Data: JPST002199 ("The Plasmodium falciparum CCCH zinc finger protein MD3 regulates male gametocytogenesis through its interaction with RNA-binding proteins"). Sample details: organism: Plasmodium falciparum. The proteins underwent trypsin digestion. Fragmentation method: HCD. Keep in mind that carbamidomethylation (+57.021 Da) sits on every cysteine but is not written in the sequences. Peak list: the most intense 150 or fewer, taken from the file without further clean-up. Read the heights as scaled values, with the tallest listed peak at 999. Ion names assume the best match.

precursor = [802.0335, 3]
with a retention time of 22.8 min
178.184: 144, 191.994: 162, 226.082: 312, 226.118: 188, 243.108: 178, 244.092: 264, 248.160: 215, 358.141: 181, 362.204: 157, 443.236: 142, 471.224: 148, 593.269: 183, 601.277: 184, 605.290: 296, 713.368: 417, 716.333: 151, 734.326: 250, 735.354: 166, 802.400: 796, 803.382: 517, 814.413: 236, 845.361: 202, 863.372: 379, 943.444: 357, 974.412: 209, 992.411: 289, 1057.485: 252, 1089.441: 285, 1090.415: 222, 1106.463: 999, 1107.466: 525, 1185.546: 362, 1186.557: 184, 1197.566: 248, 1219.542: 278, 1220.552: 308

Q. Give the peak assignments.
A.
m/z 248.160: y2
m/z 362.204: y3
m/z 605.290: y5
m/z 734.326: y6
m/z 863.372: y7
m/z 992.411: y8
m/z 1106.463: y9
m/z 1219.542: y10
m/z 713.368: b6
m/z 814.413: b7
m/z 943.444: b8
m/z 1057.485: b9
m/z 1185.546: b10
m/z 593.269: b10++
m/z 716.333: y6-H2O
m/z 845.361: y7-H2O
m/z 974.412: y8-H2O
m/z 1089.441: y9-NH3
m/z 601.277: y10-H2O++
m/z 226.118: b2-NH3
m/z 226.082: int EN-H2O
m/z 243.108: int NQ
m/z 244.092: int EN
m/z 358.141: int PEM
m/z 471.224: int PEML
m/z 1107.466: y9 M+1
m/z 1186.557: b10 M+1
m/z 1220.552: y10 M+1

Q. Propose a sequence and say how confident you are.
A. KNPEMLTENQINEEENENTK
Chance of being right: 99%

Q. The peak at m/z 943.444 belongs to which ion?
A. mz=943.444; ion=b8; description=the first 8 residues (KNPEMLTE), charge 1+

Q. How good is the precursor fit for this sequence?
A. Theoretical m/z 802.0359; mass error -3.0 ppm.